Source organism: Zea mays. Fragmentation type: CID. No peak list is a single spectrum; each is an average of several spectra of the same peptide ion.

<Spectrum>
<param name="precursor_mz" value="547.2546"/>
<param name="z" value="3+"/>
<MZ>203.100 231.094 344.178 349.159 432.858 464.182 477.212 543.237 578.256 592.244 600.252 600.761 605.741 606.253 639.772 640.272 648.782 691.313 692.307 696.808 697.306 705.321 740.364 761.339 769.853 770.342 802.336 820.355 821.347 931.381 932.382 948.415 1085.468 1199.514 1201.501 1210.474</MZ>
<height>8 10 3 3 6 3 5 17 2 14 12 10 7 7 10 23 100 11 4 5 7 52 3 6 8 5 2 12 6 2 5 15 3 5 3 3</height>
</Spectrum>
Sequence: TEIPNHQEVQC(+57.02)ER
Conf.: firm, 99%
Other candidates: none found
Chemical formula: C66H106N22O25S
Explained peaks: 203.100 (a2), 231.094 (b2), 344.178 (b3), 349.159 (internal PNH), 432.858 (y10(3+)), 464.182 (y3), 477.212 (internal PNHQ), 543.237 (y8(2+)), 592.244 (y4), 600.252 (y9(2+)), 600.761 (y9(2+) 13C), 606.253 (internal PNHQE), 639.772 (y10-H2O(2+)), 640.272 (y10-NH3(2+)), 648.782 (y10(2+)), 691.313 (y5), 692.307 (y5 13C), 696.808 (y11-NH3(2+)), 697.306 (y11-NH3(2+) 13C), 705.321 (y11(2+)), 761.339 (y12-NH3(2+)), 769.853 (y12(2+)), 770.342 (y12(2+) 13C), 802.336 (y6-H2O), 820.355 (y6), 821.347 (y6 13C), 931.381 (y7-NH3), 932.382 (b8-NH3), 948.415 (y7), 1085.468 (y8), 1199.514 (y9)